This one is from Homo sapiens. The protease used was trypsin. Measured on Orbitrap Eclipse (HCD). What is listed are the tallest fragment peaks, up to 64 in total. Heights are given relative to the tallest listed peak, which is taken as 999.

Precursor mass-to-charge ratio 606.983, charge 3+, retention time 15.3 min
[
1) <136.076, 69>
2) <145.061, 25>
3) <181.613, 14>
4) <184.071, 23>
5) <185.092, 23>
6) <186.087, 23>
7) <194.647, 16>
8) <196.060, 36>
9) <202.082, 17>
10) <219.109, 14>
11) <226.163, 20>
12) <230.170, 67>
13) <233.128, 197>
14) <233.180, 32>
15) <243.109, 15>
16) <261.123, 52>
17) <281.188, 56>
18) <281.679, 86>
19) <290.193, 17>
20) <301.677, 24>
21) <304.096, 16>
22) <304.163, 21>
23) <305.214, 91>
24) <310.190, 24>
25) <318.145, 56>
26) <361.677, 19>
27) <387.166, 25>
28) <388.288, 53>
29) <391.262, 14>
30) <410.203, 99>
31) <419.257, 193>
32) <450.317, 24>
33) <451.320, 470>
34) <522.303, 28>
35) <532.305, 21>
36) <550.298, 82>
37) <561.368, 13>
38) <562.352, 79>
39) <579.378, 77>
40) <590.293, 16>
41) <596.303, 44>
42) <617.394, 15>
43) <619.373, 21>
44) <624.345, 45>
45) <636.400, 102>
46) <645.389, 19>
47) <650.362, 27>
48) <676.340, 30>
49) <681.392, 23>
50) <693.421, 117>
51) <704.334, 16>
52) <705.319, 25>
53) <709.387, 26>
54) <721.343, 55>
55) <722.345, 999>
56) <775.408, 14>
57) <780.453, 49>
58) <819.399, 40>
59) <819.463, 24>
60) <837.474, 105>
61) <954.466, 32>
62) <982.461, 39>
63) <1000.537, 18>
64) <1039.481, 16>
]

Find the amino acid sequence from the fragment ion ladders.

The precursor's neutral mass is 1817.927 Da, given m/z 606.983 and charge 3+.

Start at 19.018 (water plus a proton) and follow the y series from the C-terminus:
y1 451.320: +432.302 = K(+304.21)
y2 579.378: +128.058 = Q
y3 636.400: +57.022 = G
y4 693.421: +57.021 = G
y5 780.453: +87.032 = S
y6 837.474: +57.021 = G
y7 1000.537: +163.063 = Y
Gap between the last y ion and the whole peptide (MH+): 818.40 = an unresolved gap

The b series is read from the N-terminus and starts from a proton (1.007):
b1 419.257: +418.250 = N with the terminal +304.21
b2 550.298: +131.041 = M
b4 722.345: +172.047 = a gap that fits D + G (order open)
b5 819.399: +97.054 = P
b6 982.461: +163.062 = Y
b7 1039.481: +57.020 = G

Result: (tmtpro)-NM[172.047 Da]PYGSGGQK(tmtpro), incomplete where a mass is shown.

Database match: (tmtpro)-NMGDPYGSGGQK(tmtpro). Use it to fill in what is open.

172.047 Da is GD, whose residues add up to 172.048.
Whole peptide: calculated 1817.923 Da, measured 1817.927.

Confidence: 0.99
Fragment ions: Imm-Y (136.076), int GS (145.061), int GSG-H2O (184.071), int GQ (186.087), int GSG (202.082), y1++ (226.163), int PY-CO (233.128), int GGQ (243.109), int PY (261.123), y2-NH3++ (281.679), y2++ (290.193), int MGD (304.096), tag ion (305.214), y3-NH3++ (310.190), int PYG (318.145), a1 (391.262), b1 (419.257), y1 (451.320), a2 (522.303), b2 (550.298), y2-H2O (561.368), y2-NH3 (562.352), y2 (579.378), b3-NH3 (590.293), y3-NH3 (619.373), y3 (636.400), y4 (693.421), b4-H2O (704.334), b4-NH3 (705.319), b4 (722.345), y5 (780.453), b5 (819.399), y6-H2O (819.463), y6 (837.474), a6 (954.466), b6 (982.461), y7 (1000.537), b7 (1039.481)